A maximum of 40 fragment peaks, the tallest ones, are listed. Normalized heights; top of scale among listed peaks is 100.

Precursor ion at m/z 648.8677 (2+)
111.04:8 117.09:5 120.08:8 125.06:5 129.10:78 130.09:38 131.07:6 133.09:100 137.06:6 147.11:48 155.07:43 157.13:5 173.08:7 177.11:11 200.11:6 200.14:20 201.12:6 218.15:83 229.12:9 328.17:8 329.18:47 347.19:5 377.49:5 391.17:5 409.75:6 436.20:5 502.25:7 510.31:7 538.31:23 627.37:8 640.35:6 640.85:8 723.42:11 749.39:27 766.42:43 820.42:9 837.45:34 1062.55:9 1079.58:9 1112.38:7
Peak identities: y(1) +K = 147.11, y(2) +A = 218.15, y(3) +E = 347.19, b(1) +(carb)-R = 200.11, b(2) +Q = 328.17, b(4) +PI = 538.31, b(6) +LD = 766.42, b(7) +A = 837.45, b(9) +IE = 1079.58, y(1)-H2O = 129.10, y(1)-NH3 = 130.09, y(2)-H2O = 200.14, y(2)-NH3 = 201.12, y(3)-H2O = 329.18, b(6)-NH3 = 749.39, b(7)-NH3 = 820.42, b(9)-NH3 = 1062.55, p-NH3++ = 640.35, LD internal = 229.12, p-NH3++ isotope = 640.85
Peptide: (carb)-RQPILDAIEAK
Certainty: 85%
Next best: other (confidence 15%)
Modified residues: carbamylation on the N-terminus | Formula: C56H97N17O18 | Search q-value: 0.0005 | From protein: Serine/threonine-protein kinase 4 (STK4, Q13043) | Residues: 470-480 | Observed mass: 1295.721 Da | Order taken from the database: P3-I4, L5-D6

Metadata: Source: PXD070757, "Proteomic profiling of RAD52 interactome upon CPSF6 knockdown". Organism of origin: Homo sapiens. Experimental condition: strain: HEK293T; material: cells; genotype: control shRNA; extract: anti-FLAG immunoprecipitation. Proteolytic enzyme: trypsin. Note that the data were acquired on Q Exactive with HCD fragmentation.